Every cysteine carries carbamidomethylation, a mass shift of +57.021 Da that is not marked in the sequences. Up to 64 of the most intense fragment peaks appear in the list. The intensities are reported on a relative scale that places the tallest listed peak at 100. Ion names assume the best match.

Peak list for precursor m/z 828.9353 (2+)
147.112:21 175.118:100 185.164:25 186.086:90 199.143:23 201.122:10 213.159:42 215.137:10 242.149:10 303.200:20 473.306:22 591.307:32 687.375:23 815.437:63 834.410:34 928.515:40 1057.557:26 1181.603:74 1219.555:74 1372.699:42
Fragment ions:
y1	175.118
b2	186.086
internal IQ	242.149
y6	687.375
y7	815.437
y8	928.515
y9	1057.557
y12	1372.699
Matches:
1. GQVSDLEIQAAEIQR - 0.99
Error: +4.9 ppm | Intensity explained: 50% | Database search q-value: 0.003

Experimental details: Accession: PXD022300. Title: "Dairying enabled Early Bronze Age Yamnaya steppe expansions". Sample conditions: organism: Homo sapiens; material: dental calculus (ancient). Proteins were digested with trypsin. Acquired on Q Exactive HF.